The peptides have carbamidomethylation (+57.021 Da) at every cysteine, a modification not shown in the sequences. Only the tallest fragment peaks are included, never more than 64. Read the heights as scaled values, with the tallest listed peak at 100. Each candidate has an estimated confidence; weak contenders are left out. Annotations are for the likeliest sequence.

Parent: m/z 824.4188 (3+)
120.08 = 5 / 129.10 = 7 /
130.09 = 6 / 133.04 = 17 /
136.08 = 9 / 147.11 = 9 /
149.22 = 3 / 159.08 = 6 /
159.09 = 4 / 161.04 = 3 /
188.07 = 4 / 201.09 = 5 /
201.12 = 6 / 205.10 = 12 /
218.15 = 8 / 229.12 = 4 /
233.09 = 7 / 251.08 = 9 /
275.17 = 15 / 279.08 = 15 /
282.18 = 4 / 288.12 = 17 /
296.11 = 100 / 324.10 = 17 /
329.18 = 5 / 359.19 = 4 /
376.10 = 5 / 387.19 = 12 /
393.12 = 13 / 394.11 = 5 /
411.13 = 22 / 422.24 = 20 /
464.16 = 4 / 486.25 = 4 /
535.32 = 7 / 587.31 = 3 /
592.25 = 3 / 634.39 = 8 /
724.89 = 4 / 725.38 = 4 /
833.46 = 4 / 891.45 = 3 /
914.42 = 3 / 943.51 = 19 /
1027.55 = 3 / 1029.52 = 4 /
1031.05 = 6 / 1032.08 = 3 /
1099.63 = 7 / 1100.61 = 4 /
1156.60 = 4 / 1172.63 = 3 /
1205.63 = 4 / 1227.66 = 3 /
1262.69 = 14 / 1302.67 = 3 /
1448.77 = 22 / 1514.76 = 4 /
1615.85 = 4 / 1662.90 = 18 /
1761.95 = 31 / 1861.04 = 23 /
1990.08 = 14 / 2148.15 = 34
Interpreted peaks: 147.11 is y1 | 218.15 is y2 | 275.17 is y3 | 422.24 is y4 | 535.32 is y5 | 634.39 is y6 | 943.51 is y9 | 1099.63 is y10 | 1262.69 is y11 | 1448.77 is y12 | 724.89 is y12²⁺ | 1662.90 is y14 | 1761.95 is y15 | 1861.04 is y16 | 1990.08 is y17 | 1031.05 is y18²⁺ | 2148.15 is y19 | 324.10 is b2 | 411.13 is b3 | 129.10 is y1-H2O | 130.09 is y1-NH3 | 201.12 is y2-NH3 | 393.12 is b3-H2O | 464.16 is b4-H2O | 133.04 is a1 | 296.11 is a2 | 159.08 is internal-SA | 201.09 is internal-AE | 205.10 is internal-FG | 229.12 is internal-EV | 288.12 is internal-SAE | 387.19 is internal-SAEV | 120.08 is Imm-F | 136.08 is Imm-Y | 159.09 is Imm-W
Peptide call: CYSAEVVTLWYRPPDVLFGAK
Estimated confidence: 99%
Elemental formula: C116H171N27O31S | Monoisotopic mass: 2470.2355 Da | Mass error: -0.4 ppm | Share of listed intensity explained: 80% | Precursor neutral mass: 2470.235 Da

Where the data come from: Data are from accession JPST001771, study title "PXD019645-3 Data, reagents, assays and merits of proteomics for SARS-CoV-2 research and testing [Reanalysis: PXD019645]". Sample conditions: material: cells. The peptides come from proteins digested with trypsin. Analysis was carried out on Orbitrap Fusion Lumos.